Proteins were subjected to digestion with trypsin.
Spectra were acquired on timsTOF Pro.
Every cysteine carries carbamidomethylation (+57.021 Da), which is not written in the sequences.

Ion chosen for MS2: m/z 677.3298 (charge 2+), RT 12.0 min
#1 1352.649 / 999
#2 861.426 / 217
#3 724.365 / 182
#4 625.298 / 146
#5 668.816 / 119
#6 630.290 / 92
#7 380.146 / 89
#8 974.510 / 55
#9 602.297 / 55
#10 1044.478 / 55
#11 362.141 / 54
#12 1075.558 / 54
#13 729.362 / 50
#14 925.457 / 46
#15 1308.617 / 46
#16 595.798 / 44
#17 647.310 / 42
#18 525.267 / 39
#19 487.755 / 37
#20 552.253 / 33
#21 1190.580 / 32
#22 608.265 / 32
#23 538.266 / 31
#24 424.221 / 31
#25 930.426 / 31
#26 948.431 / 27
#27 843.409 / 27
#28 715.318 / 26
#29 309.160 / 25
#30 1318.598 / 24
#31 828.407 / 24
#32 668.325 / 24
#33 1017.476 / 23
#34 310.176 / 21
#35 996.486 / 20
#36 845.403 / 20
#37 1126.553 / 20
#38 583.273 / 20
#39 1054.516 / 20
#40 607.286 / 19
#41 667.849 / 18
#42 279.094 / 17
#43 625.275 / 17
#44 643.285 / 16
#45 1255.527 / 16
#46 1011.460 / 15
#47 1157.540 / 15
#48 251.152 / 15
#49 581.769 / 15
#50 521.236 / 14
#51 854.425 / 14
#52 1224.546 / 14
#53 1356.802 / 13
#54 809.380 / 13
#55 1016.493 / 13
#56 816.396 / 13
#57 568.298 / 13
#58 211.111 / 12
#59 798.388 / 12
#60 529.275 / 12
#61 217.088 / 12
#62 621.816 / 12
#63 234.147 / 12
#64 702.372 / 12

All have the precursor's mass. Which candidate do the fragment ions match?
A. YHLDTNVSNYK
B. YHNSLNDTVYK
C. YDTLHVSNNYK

Option C.

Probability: 99%
Interpreted peaks: 251.152 int(LH); 279.094 b2; 310.176 y2; 362.141 b3-H2O; 380.146 b3; 424.221 y3; 487.755 y8²⁺; 521.236 y4-NH3; 529.275 y9-H2O²⁺; 538.266 y4; 595.798 y10²⁺; 602.297 a5; 607.286 y5-H2O; 608.265 y5-NH3; 625.298 y5; 630.290 b5; 668.325 precursor-H2O²⁺; 668.816 precursor-NH3²⁺; 724.365 y6; 729.362 b6; 798.388 b7-H2O; 816.396 b7; 843.409 y7-H2O; 861.426 y7; 930.426 b8; 974.510 y8; 1044.478 b9; 1075.558 y9; 1190.580 y10